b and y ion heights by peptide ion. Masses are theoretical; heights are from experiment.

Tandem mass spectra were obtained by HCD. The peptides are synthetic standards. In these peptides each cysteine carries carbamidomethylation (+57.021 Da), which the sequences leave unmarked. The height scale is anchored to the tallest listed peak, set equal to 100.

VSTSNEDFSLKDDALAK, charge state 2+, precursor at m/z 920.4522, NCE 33
> mz = 147.11 I = 57 label = y1
> mz = 187.11 I = 27 label = b2
> mz = 218.15 I = 76 label = y2
> mz = 331.23 I = 24 label = y3
> mz = 402.27 I = 41 label = y4
> mz = 489.23 I = 5 label = b5
> mz = 517.30 I = 27 label = y5
> mz = 611.82 I = 5 label = y11²⁺
> mz = 618.27 I = 8 label = b6
> mz = 632.33 I = 41 label = y6
> mz = 733.36 I = 22 label = y13²⁺
> mz = 760.42 I = 32 label = y7
> mz = 776.88 I = 41 label = y14²⁺
> mz = 827.40 I = 46 label = y15²⁺
> mz = 847.40 I = 100 label = b16²⁺
> mz = 870.92 I = 54 label = y16²⁺
> mz = 873.50 I = 27 label = y8
> mz = 960.54 I = 59 label = y9
> mz = 1107.60 I = 49 label = y10
> mz = 1222.63 I = 43 label = y11
> mz = 1323.61 I = 11 label = b12
> mz = 1351.67 I = 24 label = y12
> mz = 1438.63 I = 14 label = b13
> mz = 1465.72 I = 19 label = y13
> mz = 1509.67 I = 8 label = b14
> mz = 1552.75 I = 16 label = y14

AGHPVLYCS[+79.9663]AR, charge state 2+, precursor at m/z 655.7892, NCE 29
> mz = 175.12 I = 7 label = y1
> mz = 246.16 I = 12 label = y2
> mz = 266.12 I = 100 label = b3
> mz = 363.18 I = 4 label = b4
> mz = 462.25 I = 8 label = b5
> mz = 523.23 I = 5 label = y8²⁺
> mz = 575.33 I = 7 label = b6
> mz = 591.76 I = 5 label = y9²⁺
> mz = 736.25 I = 6 label = y5
> mz = 738.39 I = 4 label = b7
> mz = 849.33 I = 6 label = y6
> mz = 1045.45 I = 44 label = y8

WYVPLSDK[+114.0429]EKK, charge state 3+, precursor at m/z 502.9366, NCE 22
> mz = 147.11 I = 3 label = y1
> mz = 275.21 I = 6 label = y2
> mz = 323.70 I = 3 label = y4²⁺
> mz = 350.15 I = 27 label = b2
> mz = 381.21 I = 1 label = y5²⁺
> mz = 424.73 I = 2 label = y6²⁺
> mz = 449.22 I = 8 label = b3
> mz = 481.27 I = 2 label = y7²⁺
> mz = 529.80 I = 100 label = y8²⁺
> mz = 579.33 I = 97 label = y9²⁺
> mz = 616.80 I = 1 label = b9²⁺
> mz = 646.39 I = 1 label = y4
> mz = 660.86 I = 70 label = y10²⁺
> mz = 680.85 I = 6 label = b10²⁺
> mz = 761.42 I = 2 label = y5
> mz = 848.45 I = 5 label = y6
> mz = 961.53 I = 1 label = y7
> mz = 1058.58 I = 5 label = y8

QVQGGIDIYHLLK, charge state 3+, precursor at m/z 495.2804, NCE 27
> mz = 147.11 I = 22 label = y1
> mz = 228.13 I = 24 label = b2
> mz = 255.67 I = 4 label = y4²⁺
> mz = 260.20 I = 12 label = y2
> mz = 337.21 I = 11 label = y5²⁺
> mz = 356.19 I = 5 label = b3
> mz = 373.28 I = 16 label = y3
> mz = 393.75 I = 21 label = y6²⁺
> mz = 451.26 I = 45 label = y7²⁺
> mz = 470.24 I = 5 label = b5
> mz = 507.80 I = 14 label = y8²⁺
> mz = 510.34 I = 32 label = y4
> mz = 536.31 I = 18 label = y9²⁺
> mz = 556.28 I = 2 label = b10²⁺
> mz = 564.82 I = 100 label = y10²⁺
> mz = 628.85 I = 19 label = y11²⁺
> mz = 669.36 I = 4 label = b12²⁺
> mz = 673.40 I = 66 label = y5
> mz = 678.39 I = 4 label = y12²⁺
> mz = 698.35 I = 5 label = b7
> mz = 786.49 I = 24 label = y6
> mz = 901.51 I = 49 label = y7
> mz = 1014.60 I = 2 label = y8
> mz = 1071.62 I = 4 label = y9
> mz = 1128.64 I = 5 label = y10

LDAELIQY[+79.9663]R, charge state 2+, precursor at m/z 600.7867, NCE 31
> mz = 175.12 I = 10 label = y1
> mz = 229.12 I = 49 label = b2
> mz = 300.16 I = 22 label = b3
> mz = 330.15 I = 2 label = y4²⁺
> mz = 386.69 I = 2 label = y5²⁺
> mz = 418.15 I = 18 label = y2
> mz = 429.20 I = 30 label = b4
> mz = 542.28 I = 11 label = b5
> mz = 546.21 I = 61 label = y3
> mz = 659.29 I = 100 label = y4
> mz = 772.38 I = 77 label = y5
> mz = 901.42 I = 22 label = y6
> mz = 972.46 I = 45 label = y7
> mz = 1087.48 I = 26 label = y8

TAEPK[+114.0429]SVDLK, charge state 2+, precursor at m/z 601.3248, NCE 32
> mz = 147.11 I = 18 label = y1
> mz = 173.09 I = 63 label = b2
> mz = 260.20 I = 52 label = y2
> mz = 302.13 I = 15 label = b3
> mz = 375.22 I = 6 label = y3
> mz = 450.76 I = 56 label = y7²⁺
> mz = 474.29 I = 5 label = y4
> mz = 561.32 I = 18 label = y5
> mz = 641.33 I = 41 label = b5
> mz = 803.46 I = 6 label = y6
> mz = 900.51 I = 100 label = y7
> mz = 1029.56 I = 16 label = y8

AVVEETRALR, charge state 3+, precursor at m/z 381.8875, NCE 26
> mz = 171.11 I = 6 label = b2
> mz = 175.12 I = 3 label = y1
> mz = 308.70 I = 6 label = y5²⁺
> mz = 373.22 I = 5 label = y6²⁺
> mz = 428.73 I = 1 label = b8²⁺
> mz = 437.74 I = 17 label = y7²⁺
> mz = 487.27 I = 100 label = y8²⁺
> mz = 536.81 I = 7 label = y9²⁺

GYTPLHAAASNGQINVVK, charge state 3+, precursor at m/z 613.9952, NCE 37
> mz = 147.11 I = 58 label = y1
> mz = 221.09 I = 100 label = b2
> mz = 246.18 I = 54 label = y2
> mz = 322.14 I = 25 label = b3
> mz = 345.25 I = 23 label = y3
> mz = 459.29 I = 58 label = y4
> mz = 572.38 I = 65 label = y5
> mz = 654.85 I = 21 label = y13²⁺
> mz = 700.44 I = 8 label = y6
> mz = 740.37 I = 12 label = b7
> mz = 757.46 I = 48 label = y7
> mz = 811.41 I = 15 label = b8
> mz = 871.50 I = 12 label = y8
> mz = 882.45 I = 8 label = b9
> mz = 958.53 I = 12 label = y9
> mz = 1029.57 I = 25 label = y10
> mz = 1100.61 I = 33 label = y11
> mz = 1171.64 I = 33 label = y12

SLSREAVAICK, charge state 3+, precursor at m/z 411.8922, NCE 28
> mz = 147.11 I = 8 label = y1
> mz = 201.12 I = 9 label = b2
> mz = 246.14 I = 2 label = y4²⁺
> mz = 307.14 I = 31 label = y2
> mz = 322.67 I = 3 label = b6²⁺
> mz = 420.23 I = 10 label = y3
> mz = 473.76 I = 1 label = y8²⁺
> mz = 491.26 I = 29 label = y4
> mz = 517.28 I = 100 label = y9²⁺
> mz = 544.28 I = 2 label = b10²⁺
> mz = 573.30 I = 4 label = b5
> mz = 573.82 I = 12 label = y10²⁺
> mz = 590.33 I = 5 label = y5
> mz = 644.34 I = 22 label = b6
> mz = 743.40 I = 5 label = b7
> mz = 814.44 I = 1 label = b8

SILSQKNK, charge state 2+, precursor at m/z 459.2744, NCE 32
> mz = 147.11 I = 5 label = y1
> mz = 201.12 I = 59 label = b2
> mz = 261.16 I = 15 label = y2
> mz = 302.67 I = 5 label = y5²⁺
> mz = 314.21 I = 4 label = b3
> mz = 359.22 I = 29 label = y6²⁺
> mz = 389.25 I = 13 label = y3
> mz = 415.76 I = 5 label = y7²⁺
> mz = 517.31 I = 10 label = y4
> mz = 604.34 I = 60 label = y5
> mz = 717.43 I = 100 label = y6

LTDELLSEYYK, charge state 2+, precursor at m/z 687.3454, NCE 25
> mz = 147.11 I = 8 label = y1
> mz = 215.14 I = 50 label = b2
> mz = 310.18 I = 11 label = y2
> mz = 330.17 I = 12 label = b3
> mz = 459.21 I = 34 label = b4
> mz = 473.24 I = 12 label = y3
> mz = 572.29 I = 26 label = b5
> mz = 580.28 I = 1 label = y9²⁺
> mz = 602.28 I = 12 label = y4
> mz = 630.80 I = 4 label = y10²⁺
> mz = 685.38 I = 10 label = b6
> mz = 689.31 I = 73 label = y5
> mz = 772.41 I = 1 label = b7
> mz = 802.40 I = 78 label = y6
> mz = 901.45 I = 1 label = b8
> mz = 915.48 I = 40 label = y7
> mz = 1044.52 I = 23 label = y8
> mz = 1064.51 I = 2 label = b9
> mz = 1159.55 I = 100 label = y9
> mz = 1227.58 I = 1 label = b10
> mz = 1260.60 I = 31 label = y10

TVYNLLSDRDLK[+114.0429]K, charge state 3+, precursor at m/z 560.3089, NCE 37
> mz = 147.11 I = 18 label = y1
> mz = 201.12 I = 60 label = b2
> mz = 364.19 I = 2 label = b3
> mz = 387.24 I = 6 label = y5²⁺
> mz = 389.25 I = 30 label = y2
> mz = 488.26 I = 20 label = y7²⁺
> mz = 502.33 I = 19 label = y3
> mz = 544.81 I = 36 label = y8²⁺
> mz = 591.31 I = 4 label = b5
> mz = 601.35 I = 36 label = y9²⁺
> mz = 617.36 I = 3 label = y4
> mz = 658.37 I = 34 label = y10²⁺
> mz = 739.90 I = 61 label = y11²⁺
> mz = 773.46 I = 24 label = y5
> mz = 888.49 I = 14 label = y6
> mz = 975.52 I = 100 label = y7
> mz = 1062.56 I = 10 label = b9
> mz = 1088.61 I = 74 label = y8
> mz = 1201.69 I = 35 label = y9
> mz = 1315.73 I = 9 label = y10

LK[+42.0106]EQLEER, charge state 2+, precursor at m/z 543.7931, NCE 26
> mz = 175.12 I = 5 label = y1
> mz = 284.20 I = 45 label = b2
> mz = 304.16 I = 11 label = y2
> mz = 413.24 I = 10 label = b3
> mz = 433.20 I = 10 label = y3
> mz = 487.25 I = 26 label = y7²⁺
> mz = 541.30 I = 4 label = b4
> mz = 546.29 I = 11 label = y4
> mz = 654.38 I = 3 label = b5
> mz = 674.35 I = 21 label = y5
> mz = 783.42 I = 2 label = b6
> mz = 803.39 I = 100 label = y6
> mz = 973.49 I = 12 label = y7

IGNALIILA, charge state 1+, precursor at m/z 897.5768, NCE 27
> mz = 285.16 I = 15 label = b3
> mz = 356.19 I = 52 label = b4
> mz = 469.28 I = 100 label = b5
> mz = 582.36 I = 93 label = b6
> mz = 695.45 I = 51 label = b7
> mz = 808.53 I = 18 label = b8